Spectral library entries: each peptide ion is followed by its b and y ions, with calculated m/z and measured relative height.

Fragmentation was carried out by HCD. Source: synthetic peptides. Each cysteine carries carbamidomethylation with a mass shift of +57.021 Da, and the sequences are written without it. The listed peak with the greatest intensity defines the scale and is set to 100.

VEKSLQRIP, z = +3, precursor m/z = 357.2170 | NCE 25
116.071; 17 = y_1
229.118; 5 = b_2
357.219; 27 = y_6^2
385.256; 14 = y_3
421.266; 41 = y_7^2
477.790; 7 = b_8^2
485.788; 100 = y_8^2
513.314; 20 = y_4
626.398; 10 = y_5
713.430; 59 = y_6

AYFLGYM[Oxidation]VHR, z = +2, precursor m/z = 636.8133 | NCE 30
175.119; 12 = y_1
235.108; 59 = b_2
312.178; 10 = y_2
361.176; 2 = y_5^2
382.176; 42 = b_3
389.687; 8 = y_6^2
411.246; 6 = y_3
446.229; 22 = y_7^2
495.260; 2 = b_4
519.763; 27 = y_8^2
552.282; 2 = b_5
558.282; 8 = y_4
601.295; 6 = y_9^2
721.345; 15 = y_5
778.366; 100 = y_6
891.451; 44 = y_7
1038.519; 31 = y_8
1098.508; 1 = b_9

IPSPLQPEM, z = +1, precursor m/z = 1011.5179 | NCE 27
211.144; 5 = b_2
298.176; 5 = b_3
376.154; 17 = y_3
395.229; 9 = b_4
504.212; 8 = y_4
508.313; 7 = b_5
636.372; 100 = b_6
714.349; 28 = y_6
801.381; 7 = y_7
862.467; 10 = b_8
898.434; 12 = y_8

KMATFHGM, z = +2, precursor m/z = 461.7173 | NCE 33
150.058; 8 = y_1
207.080; 19 = y_2
260.143; 10 = b_2
331.180; 4 = b_3
344.139; 100 = y_3
358.681; 25 = b_6^2
387.192; 17 = b_7^2
432.228; 2 = b_4
491.207; 19 = y_4
579.296; 23 = b_5
592.255; 15 = y_5
663.292; 65 = y_6
716.355; 6 = b_6
794.332; 52 = y_7

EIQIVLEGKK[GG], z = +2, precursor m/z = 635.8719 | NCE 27
243.134; 83 = b_2
261.156; 18 = y_1
371.193; 52 = b_3
389.251; 6 = y_2
446.272; 34 = y_3
484.277; 24 = b_4
505.798; 23 = b_9^2
514.809; 41 = y_8^2
575.315; 61 = y_4
583.345; 19 = b_5
688.399; 85 = y_5
696.429; 9 = b_6
787.467; 100 = y_6
825.472; 4 = b_7
882.493; 6 = b_8
900.551; 67 = y_7
1028.610; 83 = y_8

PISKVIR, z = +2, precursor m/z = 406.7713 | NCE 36
175.119; 66 = y_1
211.144; 8 = b_2
288.203; 8 = y_2
301.703; 4 = y_5^2
358.245; 3 = y_6^2
387.271; 15 = y_3
515.366; 11 = y_4
602.398; 100 = y_5
715.482; 35 = y_6

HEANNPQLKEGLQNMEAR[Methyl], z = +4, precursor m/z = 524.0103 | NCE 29
189.135; 20 = y_1
260.172; 47 = y_2
267.109; 26 = b_2
332.146; 18 = b_6^2
389.214; 96 = y_3
452.189; 31 = b_4
452.717; 5 = b_8^2
509.936; 25 = y_13^3
520.255; 56 = y_4
566.232; 97 = b_5
595.303; 21 = y_10^2
609.797; 25 = b_11^2
634.298; 100 = y_5
651.845; 34 = y_11^2
762.356; 8 = y_6
764.401; 14 = y_13^2
791.343; 17 = b_7
904.427; 22 = b_8

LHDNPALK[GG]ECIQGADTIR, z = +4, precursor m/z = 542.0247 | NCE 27
175.119; 6 = y_1
251.150; 7 = b_2
288.203; 4 = y_2
289.140; 15 = b_5^2
324.659; 16 = b_6^2
366.177; 4 = b_3
380.701; 3 = y_7^2
381.201; 4 = b_7^2
389.251; 13 = y_3
437.243; 1 = y_8^2
469.235; 1 = b_11^3
480.220; 100 = b_4
502.270; 5 = b_8^2
504.278; 27 = y_4
517.258; 1 = y_9^2
566.791; 3 = b_9^2
575.315; 14 = y_5
577.273; 3 = b_5
581.780; 1 = y_10^2
632.336; 86 = y_6
646.806; 12 = b_10^2
648.310; 34 = b_6
702.849; 33 = y_11^2
703.348; 27 = b_11^2
759.391; 41 = y_12^2
760.395; 40 = y_7
761.394; 26 = b_7
795.888; 1 = b_13^2
873.479; 4 = y_8
1003.532; 2 = b_8
1033.510; 6 = y_9
1162.552; 9 = y_10

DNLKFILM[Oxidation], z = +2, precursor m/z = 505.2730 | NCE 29
166.053; 100 = y_1
230.077; 37 = b_2
279.137; 43 = y_2
343.161; 8 = b_3
392.221; 3 = y_3
471.256; 4 = b_4
539.290; 6 = y_4
618.325; 11 = b_5
667.385; 26 = y_5
731.409; 25 = b_6
780.469; 17 = y_6
844.493; 18 = b_7

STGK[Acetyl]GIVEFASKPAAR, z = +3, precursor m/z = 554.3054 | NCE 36
175.119; 11 = y_1
189.087; 24 = b_2
207.627; 5 = y_4^2
246.156; 3 = y_2
315.190; 2 = y_6^2
317.193; 3 = y_3
350.709; 8 = y_7^2
414.246; 100 = y_4
416.214; 3 = b_4
424.243; 29 = y_8^2
488.764; 18 = y_9^2
538.298; 39 = y_10^2
542.341; 17 = y_5
594.840; 9 = y_11^2
623.351; 53 = y_12^2
629.373; 62 = y_6
700.410; 69 = y_7
708.404; 6 = y_13^2
736.915; 9 = y_14^2
847.478; 72 = y_8
976.521; 74 = y_9
1075.589; 52 = y_10
1188.674; 4 = y_11
1245.695; 19 = y_12